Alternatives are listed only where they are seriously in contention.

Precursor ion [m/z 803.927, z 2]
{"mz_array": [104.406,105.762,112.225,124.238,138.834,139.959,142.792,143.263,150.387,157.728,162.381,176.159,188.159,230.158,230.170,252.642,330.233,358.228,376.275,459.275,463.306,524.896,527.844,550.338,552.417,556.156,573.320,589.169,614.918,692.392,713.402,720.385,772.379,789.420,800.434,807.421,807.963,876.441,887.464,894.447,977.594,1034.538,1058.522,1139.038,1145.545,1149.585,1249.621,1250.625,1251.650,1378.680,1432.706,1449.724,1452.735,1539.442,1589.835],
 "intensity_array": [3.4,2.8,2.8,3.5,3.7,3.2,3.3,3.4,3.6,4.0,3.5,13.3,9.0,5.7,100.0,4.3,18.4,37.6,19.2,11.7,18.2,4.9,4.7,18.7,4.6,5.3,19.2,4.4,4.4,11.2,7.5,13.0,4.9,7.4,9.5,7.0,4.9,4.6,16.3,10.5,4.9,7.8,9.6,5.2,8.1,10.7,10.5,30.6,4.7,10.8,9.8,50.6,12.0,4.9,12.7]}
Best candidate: [+229.1629]-QTNFSSYSSK[+229.1629] (confidence 0.99)
Modifications: a TMT 6/10/11-plex tag on the N-terminus and a TMT 6/10/11-plex tag on K10
Calculated mass: 1605.8404 Da
Species: Canis lupus
Identified fragments: 376.275 [y1], 463.306 [y2], 550.338 [y3], 713.402 [y4], 800.434 [y5], 887.464 [y6], 1034.538 [y7], 1249.621 [y9], 358.228 [b1], 459.275 [b2], 573.320 [b3], 720.385 [b4], 807.421 [b5], 894.447 [b6], 876.441 [b6-H2O], 330.233 [a1], 692.392 [a4], 230.170 [whole tag]

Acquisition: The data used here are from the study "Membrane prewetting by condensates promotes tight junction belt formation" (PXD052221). The sample derives from Canis lupus familiaris. Time-resolved APEX2 proximity proteomics of ZO-1 in MDCK-II cells after a calcium switch, to follow how tight junction composition changes during belt assembly. Samples are compared with the calcium-depleted state (time zero) using TMT10plex labelling. Recorded for this sample: strain: MDCK-II. The peptides come from proteins digested with trypsin. Measurements were performed with Orbitrap Fusion Lumos as the instrument.